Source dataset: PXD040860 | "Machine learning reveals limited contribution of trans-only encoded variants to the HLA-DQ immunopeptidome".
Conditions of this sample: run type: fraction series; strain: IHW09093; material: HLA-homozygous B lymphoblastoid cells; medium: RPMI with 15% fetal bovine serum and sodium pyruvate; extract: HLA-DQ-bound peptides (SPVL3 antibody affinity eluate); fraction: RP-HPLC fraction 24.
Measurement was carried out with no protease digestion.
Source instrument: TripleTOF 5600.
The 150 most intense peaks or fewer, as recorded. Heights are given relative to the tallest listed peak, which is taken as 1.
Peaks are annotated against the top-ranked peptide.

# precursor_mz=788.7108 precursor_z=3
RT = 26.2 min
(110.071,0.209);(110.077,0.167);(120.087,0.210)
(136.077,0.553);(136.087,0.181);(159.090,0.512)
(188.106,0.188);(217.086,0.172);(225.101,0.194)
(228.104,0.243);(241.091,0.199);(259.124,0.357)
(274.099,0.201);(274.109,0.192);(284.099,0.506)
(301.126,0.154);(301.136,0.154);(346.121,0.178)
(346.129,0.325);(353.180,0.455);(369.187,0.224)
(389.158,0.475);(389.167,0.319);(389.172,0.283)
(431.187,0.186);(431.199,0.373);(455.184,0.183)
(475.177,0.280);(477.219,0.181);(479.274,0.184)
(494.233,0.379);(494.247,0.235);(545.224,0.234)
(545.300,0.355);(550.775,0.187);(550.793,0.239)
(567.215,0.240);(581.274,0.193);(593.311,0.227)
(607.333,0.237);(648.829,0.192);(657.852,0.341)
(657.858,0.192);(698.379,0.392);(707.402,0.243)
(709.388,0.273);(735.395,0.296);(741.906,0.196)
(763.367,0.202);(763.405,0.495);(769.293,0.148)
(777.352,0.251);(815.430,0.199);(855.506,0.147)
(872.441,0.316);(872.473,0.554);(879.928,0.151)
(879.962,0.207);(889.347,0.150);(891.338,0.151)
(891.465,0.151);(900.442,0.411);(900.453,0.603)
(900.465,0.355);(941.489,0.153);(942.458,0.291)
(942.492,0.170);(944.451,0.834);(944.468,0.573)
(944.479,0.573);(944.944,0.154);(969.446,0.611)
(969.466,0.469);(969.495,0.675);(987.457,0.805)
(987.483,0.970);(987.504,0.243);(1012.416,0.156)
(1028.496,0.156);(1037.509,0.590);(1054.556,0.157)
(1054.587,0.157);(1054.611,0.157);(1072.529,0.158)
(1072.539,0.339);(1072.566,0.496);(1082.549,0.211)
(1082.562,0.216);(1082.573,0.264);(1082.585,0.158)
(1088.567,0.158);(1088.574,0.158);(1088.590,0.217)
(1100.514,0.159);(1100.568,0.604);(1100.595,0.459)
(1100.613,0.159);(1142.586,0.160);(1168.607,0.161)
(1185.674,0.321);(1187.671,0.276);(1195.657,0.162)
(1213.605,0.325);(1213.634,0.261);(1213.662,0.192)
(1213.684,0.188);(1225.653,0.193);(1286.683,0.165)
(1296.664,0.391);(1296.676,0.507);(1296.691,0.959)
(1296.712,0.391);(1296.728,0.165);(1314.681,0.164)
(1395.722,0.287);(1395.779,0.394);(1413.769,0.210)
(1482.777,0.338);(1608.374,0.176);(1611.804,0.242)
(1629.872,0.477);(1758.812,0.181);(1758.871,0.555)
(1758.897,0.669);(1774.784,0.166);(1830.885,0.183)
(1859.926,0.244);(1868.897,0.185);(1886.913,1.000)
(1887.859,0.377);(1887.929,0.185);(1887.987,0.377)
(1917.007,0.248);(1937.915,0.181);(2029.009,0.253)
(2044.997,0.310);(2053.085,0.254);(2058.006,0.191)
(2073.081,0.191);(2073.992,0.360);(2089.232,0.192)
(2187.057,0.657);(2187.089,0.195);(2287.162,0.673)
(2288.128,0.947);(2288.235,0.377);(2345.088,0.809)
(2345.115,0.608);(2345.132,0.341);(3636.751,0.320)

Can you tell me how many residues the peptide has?
Number of residues: 21.

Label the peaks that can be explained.
y4 = 477.219, b7 = 763.405, b8 +H = 900.442, b9 +S = 987.483, b9^2+ = 494.247, b10 +I = 1100.568, b10^2+ = 550.793, b11 +L = 1213.634, b11^2+ = 607.333, b12 +T = 1314.681, b12^2+ = 657.852, b13 +V = 1413.769, b13^2+ = 707.402, b15 +SE = 1629.872, b15^2+ = 815.430, b16 +E = 1758.871, b16^2+ = 879.962, b17^2+ +E = 944.468, b18 +W = 2073.992, b18^2+ = 1037.509, y3-17 = 274.099, b9-18 = 969.466, b10-18 = 1082.549, b11-18 = 1195.657, b12-18 = 1296.691, b13-18 = 1395.779, b13-18^2+ = 698.379, b14-18 = 1482.777, b14-18^2+ = 741.906, b15-18 = 1611.804, b18-18^2+ = 1028.496, a7 = 735.395, a10 = 1072.566, imm(H) = 110.071, imm(Y) = 136.077, imm(W) = 159.090

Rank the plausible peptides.
APGRYFAHSILTVSEEEWNTG
Certainty: 0.99
Also possible: none close

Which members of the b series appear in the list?
b7, b8, b9, b10, b11, b12, b13, b15, b16, b17 and b18.

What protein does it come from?
Immunoglobulin heavy constant mu (IGHM, P01871), residues 388 to 408 (not unique: other genes encoding it, 1).

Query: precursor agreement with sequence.
The calculated m/z is 788.7134, so the error is -3.2 ppm.

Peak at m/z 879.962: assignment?
At m/z 879.962 the ion is b16^2+, which denotes the first 16 residues (APGRYFAHSILTVSEE), charge 2+.